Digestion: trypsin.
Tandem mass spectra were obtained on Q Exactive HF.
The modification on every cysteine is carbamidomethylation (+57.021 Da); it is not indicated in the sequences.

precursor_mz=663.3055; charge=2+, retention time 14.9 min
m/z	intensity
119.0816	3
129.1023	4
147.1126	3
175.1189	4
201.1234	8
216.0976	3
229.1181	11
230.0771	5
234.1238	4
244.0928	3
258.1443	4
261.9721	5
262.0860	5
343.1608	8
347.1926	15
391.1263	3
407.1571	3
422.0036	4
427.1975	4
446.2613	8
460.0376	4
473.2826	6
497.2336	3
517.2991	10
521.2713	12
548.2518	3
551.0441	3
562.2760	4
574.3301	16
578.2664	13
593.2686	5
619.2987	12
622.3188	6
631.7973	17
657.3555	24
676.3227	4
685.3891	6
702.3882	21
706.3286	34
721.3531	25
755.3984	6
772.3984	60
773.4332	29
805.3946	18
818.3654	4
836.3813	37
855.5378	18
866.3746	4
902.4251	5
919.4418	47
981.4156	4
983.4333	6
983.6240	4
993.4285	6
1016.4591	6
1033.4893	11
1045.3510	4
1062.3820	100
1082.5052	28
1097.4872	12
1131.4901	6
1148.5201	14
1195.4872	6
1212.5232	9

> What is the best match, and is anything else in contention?
LDNFDGM[Oxidation]AVAEK
Confidence in the match: 99%
Close rivals: none in contention

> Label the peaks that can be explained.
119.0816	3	unassigned
129.1023	4	y1-H2O
147.1126	3	y1
175.1189	4	unassigned
201.1234	8	a2
216.0976	3	unassigned
229.1181	11	b2
230.0771	5	unassigned
234.1238	4	unassigned
244.0928	3	unassigned
258.1443	4	y2-H2O
261.9721	5	unassigned
262.0860	5	unassigned
343.1608	8	b3
347.1926	15	y3
391.1263	3	int. DGM[Oxidation]A
407.1571	3	unassigned
422.0036	4	unassigned
427.1975	4	unassigned
446.2613	8	y4
460.0376	4	unassigned
473.2826	6	unassigned
497.2336	3	unassigned
517.2991	10	y5
521.2713	12	unassigned
548.2518	3	unassigned
551.0441	3	unassigned
562.2760	4	unassigned
574.3301	16	unassigned
578.2664	13	unassigned
593.2686	5	unassigned
619.2987	12	unassigned
622.3188	6	unassigned
631.7973	17	unassigned
657.3555	24	y7-CH4SO
676.3227	4	unassigned
685.3891	6	unassigned
702.3882	21	unassigned
706.3286	34	unassigned
721.3531	25	y7
755.3984	6	unassigned
772.3984	60	unassigned
773.4332	29	unassigned
805.3946	18	unassigned
818.3654	4	y8-H2O
836.3813	37	y8
855.5378	18	unassigned
866.3746	4	unassigned
902.4251	5	unassigned
919.4418	47	unassigned
981.4156	4	unassigned
983.4333	6	unassigned
983.6240	4	unassigned
993.4285	6	unassigned
1016.4591	6	unassigned
1033.4893	11	y10-CH4SO
1045.3510	4	unassigned
1062.3820	100	unassigned
1082.5052	28	unassigned
1097.4872	12	y10
1131.4901	6	unassigned
1148.5201	14	y11-CH4SO
1195.4872	6	y11-NH3
1212.5232	9	y11